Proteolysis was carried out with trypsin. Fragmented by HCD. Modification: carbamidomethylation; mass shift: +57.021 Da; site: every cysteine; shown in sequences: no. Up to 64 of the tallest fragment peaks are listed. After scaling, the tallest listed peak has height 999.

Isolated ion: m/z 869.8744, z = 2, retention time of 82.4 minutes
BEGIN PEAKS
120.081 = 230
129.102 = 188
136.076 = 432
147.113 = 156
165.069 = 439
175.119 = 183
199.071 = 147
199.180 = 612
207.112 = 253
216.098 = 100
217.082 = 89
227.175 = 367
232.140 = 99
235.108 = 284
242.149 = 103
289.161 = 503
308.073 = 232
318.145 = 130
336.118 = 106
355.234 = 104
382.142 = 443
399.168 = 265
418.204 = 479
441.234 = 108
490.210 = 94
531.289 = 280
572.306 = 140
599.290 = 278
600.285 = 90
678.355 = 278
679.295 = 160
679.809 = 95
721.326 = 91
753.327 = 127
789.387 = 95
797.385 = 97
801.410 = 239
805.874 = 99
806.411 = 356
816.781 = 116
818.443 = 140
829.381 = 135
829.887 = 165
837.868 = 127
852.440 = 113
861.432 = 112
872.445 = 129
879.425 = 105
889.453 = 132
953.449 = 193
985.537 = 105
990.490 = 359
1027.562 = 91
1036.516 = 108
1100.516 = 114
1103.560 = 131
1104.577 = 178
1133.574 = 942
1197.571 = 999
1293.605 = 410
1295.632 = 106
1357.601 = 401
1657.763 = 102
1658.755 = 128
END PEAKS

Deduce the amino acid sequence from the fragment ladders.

The precursor sits at m/z 869.8744 with charge 2+, so the neutral mass is 1737.734 Da.

y ladder as read from the C-terminus, with water plus a proton (19.018) as the base:
y1 175.119: +156.101 = R
y2 232.140: +57.021 = G
y3 289.161: +57.021 = G
y4 418.204: +129.043 = E
y5 531.289: +113.085 = L/I
y6 678.355: +147.066 = F
y7 806.411: +128.056 = Q
y8 953.449: +147.038 = M(+15.99)
y9 1100.516: +147.067 = F
y10 1197.571: +97.055 = P
y11 1357.601: +160.030 = C(+57.02)
The whole peptide (MH+) lies 381.14 above the last y ion, matching residues not identified by this step

We read the b series from the N-terminus, starting from a proton (1.007):
b2 235.108: +234.101 = a gap (could be A + Y, or F + S, or H + P, in either order)
b3 382.142: +147.034 = M(+15.99)

Together the steps give (234.101 Da)M[Oxidation]CPFM[Oxidation]QFLEGGR, with each open stretch written as its mass. Mass does not tell L from I, so L stands for either.

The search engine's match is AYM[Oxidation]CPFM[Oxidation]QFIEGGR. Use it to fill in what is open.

234.101: AY, 234.100 by calculation
Peptide mass: 1737.731 Da (calculated).

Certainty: near certain
Annotated peaks:
120.081	imm. F
136.076	imm. Y
175.119	y1
207.112	a2
232.140	y2
235.108	b2
289.161	y3
308.073	int. M[Oxidation]C
318.145	b3-CH4SO
382.142	b3
418.204	y4
531.289	y5
599.290	y10^2+
678.355	y6
789.387	y7-NH3
806.411	y7
837.868	parent-CH4SO^2+
889.453	y8-CH4SO
953.449	y8
1036.516	y9-CH4SO
1100.516	y9
1133.574	y10-CH4SO
1197.571	y10
1293.605	y11-CH4SO
1357.601	y11